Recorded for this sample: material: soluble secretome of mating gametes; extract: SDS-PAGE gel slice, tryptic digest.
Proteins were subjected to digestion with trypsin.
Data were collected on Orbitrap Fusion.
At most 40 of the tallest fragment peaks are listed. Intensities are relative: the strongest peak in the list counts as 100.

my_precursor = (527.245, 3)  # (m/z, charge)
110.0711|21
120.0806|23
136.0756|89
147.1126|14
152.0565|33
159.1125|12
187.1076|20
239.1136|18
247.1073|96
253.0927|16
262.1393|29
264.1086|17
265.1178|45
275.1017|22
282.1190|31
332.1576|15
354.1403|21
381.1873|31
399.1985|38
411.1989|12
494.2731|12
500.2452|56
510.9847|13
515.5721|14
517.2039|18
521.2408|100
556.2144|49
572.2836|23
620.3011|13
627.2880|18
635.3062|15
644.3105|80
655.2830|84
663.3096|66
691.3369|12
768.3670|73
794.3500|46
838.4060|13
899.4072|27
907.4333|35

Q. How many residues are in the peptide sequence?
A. Peptide length = 13 residues.

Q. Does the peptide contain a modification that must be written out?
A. Modifications to report: none.

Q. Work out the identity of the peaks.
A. precursor-H2O³⁺ 521.2408; imm Y 136.0756; b6-H2O 655.2830; y11²⁺ 644.3105; b7-H2O 768.3670; y5 663.3096; y4 500.2452; b5-H2O 556.2144; y6 794.3500; a2 265.1178; y3 399.1985; y7 907.4333; y3-H2O 381.1873; GSH internal 282.1190; y2 262.1393; b8-H2O 899.4072; y9²⁺ 572.2836; b2-H2O 275.1017; THD internal 354.1403; imm H 110.0711; TH internal 239.1136; YTHD internal 517.2039; GSH-H2O internal 264.1086; HD internal 253.0927; y5²⁺ 332.1576; y11-H2O²⁺ 635.3062; y1 147.1126

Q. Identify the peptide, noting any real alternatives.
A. EYGSHVLMYTHDK
Estimated confidence: 99%

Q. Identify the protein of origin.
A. Peptidase M16C associated domain-containing protein (CHLRE_01g020918v5, A0A2K3E651), residues 104 to 116.

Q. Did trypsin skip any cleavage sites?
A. Zero missed sites.